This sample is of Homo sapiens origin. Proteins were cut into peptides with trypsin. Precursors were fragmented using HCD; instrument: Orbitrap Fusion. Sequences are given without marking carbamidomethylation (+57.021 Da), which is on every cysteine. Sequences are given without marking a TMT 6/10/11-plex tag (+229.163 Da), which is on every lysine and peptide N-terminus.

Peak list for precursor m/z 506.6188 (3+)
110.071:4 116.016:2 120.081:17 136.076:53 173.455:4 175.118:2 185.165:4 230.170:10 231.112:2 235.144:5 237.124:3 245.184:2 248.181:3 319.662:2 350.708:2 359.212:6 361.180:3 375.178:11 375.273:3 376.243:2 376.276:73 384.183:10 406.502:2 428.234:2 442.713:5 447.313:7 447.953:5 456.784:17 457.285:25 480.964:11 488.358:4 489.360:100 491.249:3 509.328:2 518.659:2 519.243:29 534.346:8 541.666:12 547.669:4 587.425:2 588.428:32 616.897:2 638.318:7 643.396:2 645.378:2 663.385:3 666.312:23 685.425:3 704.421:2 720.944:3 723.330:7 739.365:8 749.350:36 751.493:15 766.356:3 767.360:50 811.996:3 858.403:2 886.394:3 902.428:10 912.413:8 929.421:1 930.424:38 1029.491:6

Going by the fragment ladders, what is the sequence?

Precursor neutral mass is 1516.835 Da (m/z 506.6188, charge state 3+).

Beginning at water plus a proton (19.018), read the y ions from the C-terminus:
y1 376.276: +357.258 = K(+229.16)
y2 489.360: +113.084 = L/I
y3 588.428: +99.068 = V
y4 751.493: +163.065 = Y
Delta mass, final y ion to intact peptide (MH+): 766.35 = residues left unassigned

Reading the b ions from the N-terminus, with a proton (1.007) as the start:
b1 359.212: +358.205 = E with the terminal +229.16
b2 519.243: +160.031 = C(+57.02)
b3 666.312: +147.069 = F
b4 767.360: +101.048 = T
b5 930.424: +163.064 = Y
b6 1029.491: +99.067 = V
From the final b ion to the whole peptide (MH+ minus water): 470.34 = a mass that would fit K(+229.16) + L/I

The matched peptide is ECFTYVLK, calculated mass 1516.837 Da. The steps do not tell L from I, so the letters chosen there are not shown by the ladders.

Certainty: 99%
Assignments: y2 = 489.360 | y1 = 376.276 | imm Y = 136.076 | b4 = 767.360 | b5 = 930.424 | b4-18 = 749.350 | y3 = 588.428 | b2 = 519.243 | b3 = 666.312 | imm F = 120.081 | y4 = 751.493 | a5 = 902.428 | intact tag = 230.170 | a4 = 739.365 | b5-18 = 912.413 | a3 = 638.318 | b6 = 1029.491 | b1 = 359.212 | a2 = 491.249 | y2^2+ = 245.184